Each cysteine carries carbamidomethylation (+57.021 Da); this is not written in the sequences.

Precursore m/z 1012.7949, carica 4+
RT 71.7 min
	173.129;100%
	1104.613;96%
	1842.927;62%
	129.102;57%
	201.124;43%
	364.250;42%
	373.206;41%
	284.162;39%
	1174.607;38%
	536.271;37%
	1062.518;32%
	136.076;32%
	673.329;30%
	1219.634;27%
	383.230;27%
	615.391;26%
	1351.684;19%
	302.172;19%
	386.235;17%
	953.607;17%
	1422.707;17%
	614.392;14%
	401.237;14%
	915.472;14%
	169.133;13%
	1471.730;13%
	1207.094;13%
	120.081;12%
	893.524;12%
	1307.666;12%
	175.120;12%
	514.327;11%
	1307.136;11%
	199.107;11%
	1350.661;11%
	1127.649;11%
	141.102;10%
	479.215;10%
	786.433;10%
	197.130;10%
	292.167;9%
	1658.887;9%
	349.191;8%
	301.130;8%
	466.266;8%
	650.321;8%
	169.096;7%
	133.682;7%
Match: SITVLTKPLPVTSVSIYDYKPSPETGVLFEIHYPEK [90%]
Modified residues: none
Calculated mass: 4047.1496 Da
Precursor error: +0.2 ppm
Explained intensity: 58%
Bonds covered: 11 of 35
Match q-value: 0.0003
Organism: Homo sapiens
Order not shown by the fragments: S1-I2, T6-L9, P10-K20, P21-L28, E30-I31, P34-K36
Explained peaks: 173.129 a2, 1842.927 y16, 129.102 y1-H2O, 201.124 b2, 373.206 y3, 284.162 b3-H2O, 536.271 y4, 1062.518 y8, 136.076 imm(Y), 673.329 y5, 383.230 b4-H2O, 302.172 b3, 953.607 b9, 401.237 b4, 915.472 y7, 169.133 PV-CO internal, 120.081 imm(F), 514.327 b5, 479.215 SIYD internal, 197.130 PV internal, 292.167 YK internal, 301.130 HY internal

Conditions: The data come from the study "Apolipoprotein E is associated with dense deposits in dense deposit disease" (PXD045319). The sample comes from Homo sapiens. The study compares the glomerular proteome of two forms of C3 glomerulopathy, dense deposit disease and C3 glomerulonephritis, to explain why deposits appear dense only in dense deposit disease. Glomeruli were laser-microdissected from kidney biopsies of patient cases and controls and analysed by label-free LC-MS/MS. Recorded for this sample: material: laser-microdissected glomeruli (FFPE kidney biopsy). Enzymatic digestion was performed using trypsin.